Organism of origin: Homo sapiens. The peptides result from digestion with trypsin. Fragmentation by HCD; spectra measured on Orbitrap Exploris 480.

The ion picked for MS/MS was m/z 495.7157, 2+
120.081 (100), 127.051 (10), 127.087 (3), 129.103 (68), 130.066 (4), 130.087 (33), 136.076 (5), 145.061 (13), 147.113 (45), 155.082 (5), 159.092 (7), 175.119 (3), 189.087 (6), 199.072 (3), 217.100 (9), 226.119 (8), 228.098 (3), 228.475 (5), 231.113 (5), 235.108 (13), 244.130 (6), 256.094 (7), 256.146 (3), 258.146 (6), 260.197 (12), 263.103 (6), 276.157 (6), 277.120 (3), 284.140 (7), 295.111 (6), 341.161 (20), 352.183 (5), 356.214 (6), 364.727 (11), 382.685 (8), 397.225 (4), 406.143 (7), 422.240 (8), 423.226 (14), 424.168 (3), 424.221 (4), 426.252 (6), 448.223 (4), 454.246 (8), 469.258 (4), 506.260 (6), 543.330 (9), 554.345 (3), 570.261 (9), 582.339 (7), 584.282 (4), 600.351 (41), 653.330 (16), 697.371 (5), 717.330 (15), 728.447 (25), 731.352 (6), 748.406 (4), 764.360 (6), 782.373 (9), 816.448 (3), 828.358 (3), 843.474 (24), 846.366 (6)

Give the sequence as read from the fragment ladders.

The precursor has m/z 495.7157 and charge 2+, which gives a neutral mass of 989.417 Da.

The y ladder begins at 19.018 (water plus a proton) and is read from the C-terminus:
y1 147.113: +128.095 = K
y2 276.157: +129.044 = E
y3 423.226: +147.069 = F
y4 570.261: +147.035 = M(+15.99)
y5 717.330: +147.069 = F
y6 846.366: +129.036 = E
Gap between the last y ion and the whole peptide (MH+): 144.06 = possibly G + S (order not shown)

Combined: (144.06 Da)EFM[Oxidation]FEK. These steps give only the mass of each gap.

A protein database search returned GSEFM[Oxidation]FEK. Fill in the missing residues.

The gap of 144.06 is GS, calculated 144.053.
Calculated mass 989.416 Da; observed 989.417 Da.

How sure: confident
Fragment annotation: 120.081 -> immonium F, 129.103 -> y1-H2O, 147.113 -> y1, 130.087 -> y1-NH3, 653.330 -> y5-CH4SO, 717.330 -> y5, 423.226 -> y3, 145.061 -> b2, 127.051 -> b2-H2O, 570.261 -> y4, 782.373 -> y6-CH4SO, 256.094 -> b3-H2O, 258.146 -> y2-H2O, 276.157 -> y2, 506.260 -> y4-CH4SO, 846.366 -> y6, 828.358 -> y6-H2O, 277.120 -> y4-NH3++
Likely co-fragmented peptide: FDKGPWLK, charge 2, m/z 495.77; its peaks: 260.197 -> y2, 263.103 -> b2, 448.223 -> b4, 543.330 -> y4, 600.351 -> y5, 728.447 -> y6, 731.352 -> b6, 843.474 -> y7